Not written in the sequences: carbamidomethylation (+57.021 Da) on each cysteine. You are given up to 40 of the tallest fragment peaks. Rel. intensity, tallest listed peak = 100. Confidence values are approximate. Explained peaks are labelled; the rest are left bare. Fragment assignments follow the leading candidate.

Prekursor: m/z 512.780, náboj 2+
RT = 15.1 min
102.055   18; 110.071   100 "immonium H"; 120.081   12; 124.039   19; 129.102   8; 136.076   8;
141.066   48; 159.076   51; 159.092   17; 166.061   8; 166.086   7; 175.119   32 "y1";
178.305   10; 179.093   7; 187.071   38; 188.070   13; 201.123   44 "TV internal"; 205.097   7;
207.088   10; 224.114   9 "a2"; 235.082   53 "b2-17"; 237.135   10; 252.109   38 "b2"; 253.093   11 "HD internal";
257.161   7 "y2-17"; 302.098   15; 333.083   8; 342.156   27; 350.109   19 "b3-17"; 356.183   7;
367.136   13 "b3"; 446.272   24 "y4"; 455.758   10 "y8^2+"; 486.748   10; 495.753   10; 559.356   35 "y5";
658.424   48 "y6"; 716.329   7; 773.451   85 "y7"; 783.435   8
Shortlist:
#1 NHDVLATVR 0.99
Formula: C43H73N15O14
Theoretical neutral mass: 1023.5461 Da
Matched intensity: 58%
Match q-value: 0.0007
Species: Scylla paramamosain
Measured neutral mass: 1023.545 Da

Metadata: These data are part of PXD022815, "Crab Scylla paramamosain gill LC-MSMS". The biological source of the sample is Scylla paramamosain. The peptides result from digestion with trypsin. The fragmentation method was HCD, and the measurements were made on Orbitrap Fusion Lumos.